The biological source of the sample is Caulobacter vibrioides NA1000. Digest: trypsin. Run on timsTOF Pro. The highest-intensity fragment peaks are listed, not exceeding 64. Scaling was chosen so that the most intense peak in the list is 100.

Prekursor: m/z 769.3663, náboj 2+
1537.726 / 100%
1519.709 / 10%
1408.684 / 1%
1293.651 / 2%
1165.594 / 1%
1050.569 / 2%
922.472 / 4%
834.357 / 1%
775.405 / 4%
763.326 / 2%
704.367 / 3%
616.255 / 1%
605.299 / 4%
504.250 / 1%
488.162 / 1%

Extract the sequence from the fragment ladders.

The precursor is at m/z 769.3663, its charge is 2+, and its neutral mass is 1536.718 Da.

The y-ion series, read from the C-terminus, with a start of 19.018 (water plus a proton):
y? 504.250: +485.232 = a gap, not read here
y? 605.299: +101.049 = T
y? 704.367: +99.068 = V
y? 775.405: +71.038 = A
y? 922.472: +147.067 = F
y? 1050.569: +128.097 = K
y? 1165.594: +115.025 = D
y? 1293.651: +128.057 = Q
y? 1408.684: +115.033 = D
Delta mass, final y ion to intact peptide (MH+): 129.04 = E

The b ladder begins at 1.007 (a proton) and is read from the N-terminus:
b? 488.162: +487.155 = a gap, not read here
b? 616.255: +128.093 = K
b? 763.326: +147.071 = F
b? 834.357: +71.031 = A

Result: EDQDKFAVT<485.232>, incomplete where a mass is shown.

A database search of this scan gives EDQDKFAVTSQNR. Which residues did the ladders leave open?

485.232 = SQNR (calculated 485.235)
The peptide's calculated mass is 1536.717 Da.

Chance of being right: 0.99
Peak assignments: 1537.726 -> precursor | 775.405 -> y(7) | 605.299 -> y(5) | 922.472 -> y(8) | 704.367 -> y(6) | 1293.651 -> y(11) | 763.326 -> b(6) | 1050.569 -> y(9) | 504.250 -> y(4) | 488.162 -> b(4) | 1408.684 -> y(12) | 834.357 -> b(7) | 616.255 -> b(5) | 1165.594 -> y(10)